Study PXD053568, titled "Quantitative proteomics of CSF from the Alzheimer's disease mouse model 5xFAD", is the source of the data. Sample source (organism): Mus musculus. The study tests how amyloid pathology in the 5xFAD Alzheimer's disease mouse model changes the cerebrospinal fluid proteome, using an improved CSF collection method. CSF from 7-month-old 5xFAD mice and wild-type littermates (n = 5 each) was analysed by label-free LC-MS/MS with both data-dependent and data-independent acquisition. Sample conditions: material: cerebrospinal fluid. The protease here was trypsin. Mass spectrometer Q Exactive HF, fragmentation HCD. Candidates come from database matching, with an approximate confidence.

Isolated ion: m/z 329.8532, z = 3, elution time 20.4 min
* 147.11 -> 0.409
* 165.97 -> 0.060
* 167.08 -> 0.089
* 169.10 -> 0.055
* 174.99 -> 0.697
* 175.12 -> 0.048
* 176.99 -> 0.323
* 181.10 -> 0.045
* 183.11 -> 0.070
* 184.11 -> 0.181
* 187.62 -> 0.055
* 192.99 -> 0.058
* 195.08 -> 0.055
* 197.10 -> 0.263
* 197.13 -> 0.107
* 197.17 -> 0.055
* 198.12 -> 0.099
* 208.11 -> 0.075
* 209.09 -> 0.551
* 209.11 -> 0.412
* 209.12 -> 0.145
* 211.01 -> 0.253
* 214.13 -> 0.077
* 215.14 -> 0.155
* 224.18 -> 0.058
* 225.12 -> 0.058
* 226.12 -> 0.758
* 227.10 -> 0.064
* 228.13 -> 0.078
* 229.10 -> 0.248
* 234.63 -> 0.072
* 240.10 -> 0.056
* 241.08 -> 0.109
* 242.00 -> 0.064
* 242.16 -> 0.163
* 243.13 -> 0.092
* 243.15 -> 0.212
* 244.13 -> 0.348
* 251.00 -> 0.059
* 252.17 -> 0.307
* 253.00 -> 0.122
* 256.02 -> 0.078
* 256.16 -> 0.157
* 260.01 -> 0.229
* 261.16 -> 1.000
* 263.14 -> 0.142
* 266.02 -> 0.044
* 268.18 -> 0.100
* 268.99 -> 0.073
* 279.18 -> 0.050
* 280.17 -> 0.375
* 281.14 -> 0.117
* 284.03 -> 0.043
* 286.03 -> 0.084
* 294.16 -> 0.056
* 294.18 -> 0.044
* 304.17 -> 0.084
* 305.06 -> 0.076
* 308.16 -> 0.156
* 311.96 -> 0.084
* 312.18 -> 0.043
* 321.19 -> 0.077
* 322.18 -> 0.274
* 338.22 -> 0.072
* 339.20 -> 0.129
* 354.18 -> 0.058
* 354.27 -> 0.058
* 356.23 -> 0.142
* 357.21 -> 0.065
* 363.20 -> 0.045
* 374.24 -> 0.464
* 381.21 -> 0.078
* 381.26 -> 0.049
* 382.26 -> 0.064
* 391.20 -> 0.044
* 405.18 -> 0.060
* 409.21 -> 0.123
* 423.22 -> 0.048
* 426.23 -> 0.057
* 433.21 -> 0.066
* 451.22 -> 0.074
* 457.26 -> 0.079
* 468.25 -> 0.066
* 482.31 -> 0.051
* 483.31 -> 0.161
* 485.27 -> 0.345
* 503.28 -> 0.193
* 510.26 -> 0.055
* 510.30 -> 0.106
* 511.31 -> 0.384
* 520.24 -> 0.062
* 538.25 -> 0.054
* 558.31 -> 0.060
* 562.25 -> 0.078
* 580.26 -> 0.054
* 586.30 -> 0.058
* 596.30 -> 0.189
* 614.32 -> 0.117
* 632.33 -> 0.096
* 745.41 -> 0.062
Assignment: NKLEELNK (secure, 99%)
Mods: none | Calculated monoisotopic mass: 986.5397 Da | Bond coverage: 6 of 7 | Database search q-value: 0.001 | Neutral mass: 986.538 Da | Order not shown by the fragments: N1-K2
Annotated peaks:
y_2: 261.16
b_2-NH3: 226.12
y_3: 374.24
y_1: 147.11
y_2-NH3: 244.13
b_4: 485.27
b_2: 243.15
y_4: 503.28
b_5-H2O: 596.30
b_3: 356.23
b_3-NH3: 339.20
b_5: 614.32
y_5: 632.33
b_3-H2O: 338.22
b_4-NH3++: 234.63
b_4-NH3: 468.25
y_3-NH3: 357.21
y_6: 745.41
y_3++: 187.62